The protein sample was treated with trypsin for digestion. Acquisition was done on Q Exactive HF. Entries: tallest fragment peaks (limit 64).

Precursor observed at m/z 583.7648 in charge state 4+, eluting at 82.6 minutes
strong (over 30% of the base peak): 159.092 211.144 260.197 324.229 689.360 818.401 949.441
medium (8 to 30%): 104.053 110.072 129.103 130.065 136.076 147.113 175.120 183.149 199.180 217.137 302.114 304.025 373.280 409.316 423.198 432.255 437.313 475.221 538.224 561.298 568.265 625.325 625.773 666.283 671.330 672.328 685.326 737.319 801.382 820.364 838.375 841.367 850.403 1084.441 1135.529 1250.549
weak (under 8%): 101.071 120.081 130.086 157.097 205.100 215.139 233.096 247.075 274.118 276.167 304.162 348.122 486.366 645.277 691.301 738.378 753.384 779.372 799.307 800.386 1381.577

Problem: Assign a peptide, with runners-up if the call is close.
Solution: IGEVHDGAATMDWMEQEKER
Assignment confidence: very strong

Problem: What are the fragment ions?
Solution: immonium W at 159.092; y_6 at 818.401; y_7 at 949.441; y_5 at 689.360; immonium H at 110.072; immonium M at 104.053; y_9 at 1250.549; y_1 at 175.120; y_8 2+ at 568.265; y_8 at 1135.529; y_4 at 561.298; y_3 at 432.255; int. DW at 302.114; y_6-NH3 at 801.382; y_7 2+ at 475.221; y_9 2+ at 625.773; b_9 at 850.403; y_5-NH3 at 672.328; int. GEVH at 423.198; y_14 2+ at 841.367; int. MD at 247.075; immonium Q at 101.071; y_16 3+ at 645.277; int. TMD at 348.122; y_2 at 304.162; y_10 at 1381.577; b_8 at 779.372; int. DW-CO at 274.118; y_6-H2O at 800.386; y_10 2+ at 691.301; int. TM at 233.096; int. TM-CO at 205.100

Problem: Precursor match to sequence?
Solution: The computed m/z is 583.7638; the error is therefore +1.8 ppm.

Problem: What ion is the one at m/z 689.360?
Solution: The peak at m/z 689.360 is the ion y_5, which here means the last 5 residues (QEKER), charge 1+.

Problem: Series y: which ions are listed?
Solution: y1, y2, y3, y4, y5, y6, y7, y8, y9, y10, y14 and y16.